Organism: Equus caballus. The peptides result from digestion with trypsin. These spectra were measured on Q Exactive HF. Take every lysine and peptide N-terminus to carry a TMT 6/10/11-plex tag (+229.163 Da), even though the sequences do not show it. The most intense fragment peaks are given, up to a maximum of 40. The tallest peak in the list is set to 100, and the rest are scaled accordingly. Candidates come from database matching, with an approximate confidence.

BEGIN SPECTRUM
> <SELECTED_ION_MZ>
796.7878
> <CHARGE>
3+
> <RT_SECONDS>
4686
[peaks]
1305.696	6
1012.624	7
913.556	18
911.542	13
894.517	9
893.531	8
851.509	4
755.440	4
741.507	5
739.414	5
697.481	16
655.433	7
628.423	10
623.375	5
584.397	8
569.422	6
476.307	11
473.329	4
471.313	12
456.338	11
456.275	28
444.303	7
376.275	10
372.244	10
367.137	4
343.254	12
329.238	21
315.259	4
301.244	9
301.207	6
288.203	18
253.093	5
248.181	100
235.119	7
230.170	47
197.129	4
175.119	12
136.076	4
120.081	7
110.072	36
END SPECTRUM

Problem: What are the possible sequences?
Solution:
- LITAIGDVVNHDPVVGDRLR [very high]

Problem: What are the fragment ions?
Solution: 110.072 -> Imm-H; 175.119 -> y1; 230.170 -> cleaved tag; 288.203 -> y2; 315.259 -> a1; 343.254 -> b1; 367.137 -> NHD internal; 444.303 -> y3; 456.275 -> y8 2+; 456.338 -> b2; 628.423 -> b4; 739.414 -> b12 2+; 741.507 -> b5; 893.531 -> y8-H2O; 894.517 -> y8-NH3; 911.542 -> y8; 913.556 -> b7; 1012.624 -> b8

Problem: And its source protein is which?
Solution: Glycogen phosphorylase, muscle form (PYGM, P00489, Oryctolagus cuniculus), residues 623 to 642 (shared; other genes: 1).

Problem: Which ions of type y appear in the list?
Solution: y1, y2, y3 and y8.

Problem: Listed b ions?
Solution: b1, b2, b4, b5, b7, b8 and b12.

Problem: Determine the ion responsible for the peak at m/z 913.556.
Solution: m/z 913.556 is due to b7, that is, the first 7 residues (LITAIGD), charge 1+.